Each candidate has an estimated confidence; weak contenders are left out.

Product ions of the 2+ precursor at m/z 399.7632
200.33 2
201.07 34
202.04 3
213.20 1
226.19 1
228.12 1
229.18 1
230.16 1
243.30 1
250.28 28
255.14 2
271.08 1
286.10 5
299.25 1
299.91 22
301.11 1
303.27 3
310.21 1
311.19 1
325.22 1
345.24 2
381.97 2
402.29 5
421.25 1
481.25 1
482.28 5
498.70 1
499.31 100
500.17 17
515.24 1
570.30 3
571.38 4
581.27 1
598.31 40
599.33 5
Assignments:
| m/z | ion |
|---|---|
| 303.27 | y2 |
| 402.29 | y3 |
| 499.31 | y4 |
| 250.28 | y4^2+ |
| 598.31 | y5 |
| 299.91 | y5^2+ |
| 201.07 | b2 |
| 286.10 | y2-NH3 |
| 482.28 | y4-NH3 |
| 500.17 | y4 isotope |
| 599.33 | y5 isotope |
Suggested sequence: SIVPVKR
Certainty: near certain
Modifications: none
Chemical formula: C36H67N11O9
Matched intensity: 87%
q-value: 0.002
Source protein: Succinate dehydrogenase flavoprotein subunit (sdhA, P08065)
Observed mass: 797.512 Da
Residues whose order the peaks leave open: S1-I2, K6-R7

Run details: The sample analysed here came from Bacillus subtilis subsp. subtilis NCIB 3610 = ATCC 6051 = DSM 10. Protease: trypsin. The fragmentation method was HCD. MS2 resolution: low (0.5 m/z tolerance).